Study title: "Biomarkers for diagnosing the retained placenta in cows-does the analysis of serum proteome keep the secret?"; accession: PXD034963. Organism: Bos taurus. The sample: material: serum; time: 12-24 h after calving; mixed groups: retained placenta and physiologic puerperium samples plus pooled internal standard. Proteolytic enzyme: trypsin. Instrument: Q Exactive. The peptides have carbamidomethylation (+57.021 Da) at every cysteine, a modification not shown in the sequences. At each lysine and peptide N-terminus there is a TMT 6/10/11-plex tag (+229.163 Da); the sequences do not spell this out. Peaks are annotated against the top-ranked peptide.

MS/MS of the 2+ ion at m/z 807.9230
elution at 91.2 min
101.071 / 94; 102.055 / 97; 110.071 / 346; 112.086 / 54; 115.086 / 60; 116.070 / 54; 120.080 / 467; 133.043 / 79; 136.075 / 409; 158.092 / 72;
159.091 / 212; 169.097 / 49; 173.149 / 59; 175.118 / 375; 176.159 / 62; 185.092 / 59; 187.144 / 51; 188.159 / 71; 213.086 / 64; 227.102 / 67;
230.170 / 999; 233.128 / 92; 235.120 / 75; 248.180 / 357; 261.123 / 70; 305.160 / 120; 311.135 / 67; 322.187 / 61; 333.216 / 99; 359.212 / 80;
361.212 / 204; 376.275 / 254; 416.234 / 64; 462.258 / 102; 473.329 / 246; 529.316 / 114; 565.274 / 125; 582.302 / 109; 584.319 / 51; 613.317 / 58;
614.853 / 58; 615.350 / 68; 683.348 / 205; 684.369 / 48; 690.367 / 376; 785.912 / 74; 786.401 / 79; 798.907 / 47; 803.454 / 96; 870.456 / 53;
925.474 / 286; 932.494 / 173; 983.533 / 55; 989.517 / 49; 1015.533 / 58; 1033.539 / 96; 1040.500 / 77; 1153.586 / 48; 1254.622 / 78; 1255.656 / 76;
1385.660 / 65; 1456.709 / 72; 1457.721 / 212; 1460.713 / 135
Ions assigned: 175.12 [y1] | 322.19 [y2] | 582.30 [y4] | 683.35 [y5] | 925.47 [y7] | 1040.50 [y8] | 1153.59 [y9] | 1254.62 [y10] | 361.21 [b1] | 462.26 [b2] | 690.37 [b4] | 803.45 [b5] | 932.49 [b6] | 1033.54 [b7] | 158.09 [y1-NH3] | 305.16 [y2-NH3] | 565.27 [y4-NH3] | 1015.53 [b7-H2O] | 333.22 [a1] | 233.13 [int. PY-CO] | 261.12 [int. PY] | 311.14 [int. YF] | 102.06 [imm E] | 112.09 [imm R-NH3] | 120.08 [imm F] | 136.08 [imm Y] | 230.17 [cleaved tag]
Best hit: MTLDLETPYFR 0.99
Mods: only the fixed ones; Formula: C71[13C]4H116N15[15N]O21S; Theoretical neutral mass: 1613.8326 Da; Error: -0.7 ppm; Intensity explained: 57%; Precursor neutral mass: 1613.831 Da; Specificity: one end was not made by the enzyme; Stretches of unproven order: P8-Y9